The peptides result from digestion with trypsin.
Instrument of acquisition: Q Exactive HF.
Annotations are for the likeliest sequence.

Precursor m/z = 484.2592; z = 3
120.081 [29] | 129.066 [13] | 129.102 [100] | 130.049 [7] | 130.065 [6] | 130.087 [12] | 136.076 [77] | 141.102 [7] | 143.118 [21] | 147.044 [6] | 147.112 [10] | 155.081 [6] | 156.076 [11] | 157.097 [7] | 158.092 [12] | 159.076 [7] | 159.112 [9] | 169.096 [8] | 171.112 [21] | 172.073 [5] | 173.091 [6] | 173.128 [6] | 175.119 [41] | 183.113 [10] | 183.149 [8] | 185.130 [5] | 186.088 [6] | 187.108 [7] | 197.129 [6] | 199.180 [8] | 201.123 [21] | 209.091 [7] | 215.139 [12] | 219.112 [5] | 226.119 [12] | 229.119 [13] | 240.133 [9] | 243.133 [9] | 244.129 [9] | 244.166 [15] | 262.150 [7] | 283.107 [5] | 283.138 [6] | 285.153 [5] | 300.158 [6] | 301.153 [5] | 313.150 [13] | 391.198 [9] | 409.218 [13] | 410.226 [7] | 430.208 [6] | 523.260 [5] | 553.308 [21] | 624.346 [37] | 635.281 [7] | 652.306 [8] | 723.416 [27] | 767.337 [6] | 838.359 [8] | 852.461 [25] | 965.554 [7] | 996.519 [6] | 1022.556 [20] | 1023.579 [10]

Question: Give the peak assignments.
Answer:
- 175.119: y1 +R
- 553.308: y4 +SKY
- 624.346: y5 +A
- 723.416: y6 +V
- 852.461: y7 +E
- 965.554: y8 +L
- 1022.556: y9 +G
- 129.066: b2 +AG
- 158.092: y1-NH3
- 226.119: internal SVG-H2O
- 244.129: internal SVG
- 283.138: internal NSV-H2O
- 300.158: internal GLE
- 301.153: internal NSV
- 136.076: immonium Y

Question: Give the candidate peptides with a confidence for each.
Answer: {"AGNSVGLEVASKYR": 0.99}

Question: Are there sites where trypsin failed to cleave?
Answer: The chain stayed uncut after K12, which makes 1.